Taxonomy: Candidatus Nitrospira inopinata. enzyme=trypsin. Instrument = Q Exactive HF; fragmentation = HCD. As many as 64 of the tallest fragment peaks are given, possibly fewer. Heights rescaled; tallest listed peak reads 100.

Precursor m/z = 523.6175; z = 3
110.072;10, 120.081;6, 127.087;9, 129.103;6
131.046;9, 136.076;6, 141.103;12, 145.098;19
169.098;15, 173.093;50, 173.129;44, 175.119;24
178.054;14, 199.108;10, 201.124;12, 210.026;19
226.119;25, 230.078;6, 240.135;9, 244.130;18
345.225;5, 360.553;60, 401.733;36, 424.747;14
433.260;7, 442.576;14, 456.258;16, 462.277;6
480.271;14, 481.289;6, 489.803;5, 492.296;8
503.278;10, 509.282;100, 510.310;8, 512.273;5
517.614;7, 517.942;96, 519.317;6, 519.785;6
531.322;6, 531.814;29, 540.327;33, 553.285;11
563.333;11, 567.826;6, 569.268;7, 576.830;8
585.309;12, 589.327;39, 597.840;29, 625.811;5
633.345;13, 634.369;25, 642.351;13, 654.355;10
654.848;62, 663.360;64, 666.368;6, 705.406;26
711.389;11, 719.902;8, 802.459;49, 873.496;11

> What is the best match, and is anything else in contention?
(+43.01)-SIMDTLPRRPSPR
Reliability: probable, 85%

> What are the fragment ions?
- y1, 175.119
- y4, 456.258
- y7++, 433.260
- y8++, 489.803
- y9++, 540.327
- y10++, 597.840
- y11++, 663.360
- y11+++, 442.576
- y12++, 719.902
- y12+++, 480.271
- b1, 131.046
- b2, 244.130
- y7-NH3++, 424.747
- y8-NH3++, 481.289
- y9-H2O++, 531.322
- y9-NH3++, 531.814
- y10-NH3++, 589.327
- y11-H2O++, 654.355
- y11-NH3++, 654.848
- y12-NH3++, 711.389
- b2-H2O, 226.119
- precursor-H2O+++, 517.614
- precursor-NH3+++, 517.942